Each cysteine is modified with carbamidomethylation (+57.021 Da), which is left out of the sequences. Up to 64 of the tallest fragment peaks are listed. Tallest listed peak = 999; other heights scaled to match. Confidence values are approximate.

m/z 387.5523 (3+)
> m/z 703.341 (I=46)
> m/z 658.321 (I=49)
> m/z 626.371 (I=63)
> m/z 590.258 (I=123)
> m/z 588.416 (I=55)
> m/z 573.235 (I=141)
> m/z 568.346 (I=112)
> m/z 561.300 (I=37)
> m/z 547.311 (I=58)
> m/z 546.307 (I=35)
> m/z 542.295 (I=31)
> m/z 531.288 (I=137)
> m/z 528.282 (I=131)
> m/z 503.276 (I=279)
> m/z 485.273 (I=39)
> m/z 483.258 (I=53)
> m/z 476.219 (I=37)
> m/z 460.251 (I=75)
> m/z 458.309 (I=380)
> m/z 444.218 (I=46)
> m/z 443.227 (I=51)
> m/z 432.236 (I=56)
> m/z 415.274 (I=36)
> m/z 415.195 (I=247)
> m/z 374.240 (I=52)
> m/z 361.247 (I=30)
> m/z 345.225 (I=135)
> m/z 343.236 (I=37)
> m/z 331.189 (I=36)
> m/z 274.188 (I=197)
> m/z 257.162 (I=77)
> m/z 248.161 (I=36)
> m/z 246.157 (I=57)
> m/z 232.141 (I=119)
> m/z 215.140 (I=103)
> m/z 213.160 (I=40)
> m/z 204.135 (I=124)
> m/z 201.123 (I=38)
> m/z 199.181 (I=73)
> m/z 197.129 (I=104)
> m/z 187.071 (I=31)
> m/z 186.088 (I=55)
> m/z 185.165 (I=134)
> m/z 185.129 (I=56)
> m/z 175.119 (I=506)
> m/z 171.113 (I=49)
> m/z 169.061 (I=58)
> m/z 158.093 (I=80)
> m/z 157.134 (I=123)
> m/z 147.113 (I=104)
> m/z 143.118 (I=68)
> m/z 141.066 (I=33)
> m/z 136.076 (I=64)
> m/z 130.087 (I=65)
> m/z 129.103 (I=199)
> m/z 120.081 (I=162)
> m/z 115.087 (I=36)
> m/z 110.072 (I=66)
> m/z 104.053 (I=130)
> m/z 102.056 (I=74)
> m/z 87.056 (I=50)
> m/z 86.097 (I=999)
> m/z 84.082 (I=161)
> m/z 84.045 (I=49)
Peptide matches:
- KMSENLAIVR, probability 98%
Chemical formula: C49H89N15O15S | Theoretical neutral mass: 1159.6383 Da | Backbone bonds with an ion: 5 of 9 | Species: Sordaria macrospora | Measured neutral mass: 1159.635 Da | Residues whose order the peaks leave open: K1-E4, A7-I8
Peak labels: L/I immonium at 86.097, y1 at 175.119, y4 at 458.309, y2 at 274.188, K-NH3 immonium at 84.082, b5-NH3 at 573.235, M immonium at 104.053, b5 at 590.258, y1-NH3 at 158.093, y2-NH3 at 257.162, E immonium at 102.056, N immonium at 87.056, E-H2O immonium at 84.045, b6 at 703.341, b4 at 476.219

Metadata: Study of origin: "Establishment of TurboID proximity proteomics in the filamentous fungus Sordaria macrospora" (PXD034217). Sample: Sordaria macrospora. Experimental condition: material: mycelium; medium: Sordaria Westergaard's medium with 50 nM biotin and 40 mg/L arginine; time: 4 days growth; treatment: biotin boost 10 µM, 30 min; extract: biotin affinity purification (Strep-Tactin). The protease here was trypsin. Acquisition instrument: Q Exactive HF. Note that fragments of known charge are reported as if singly charged.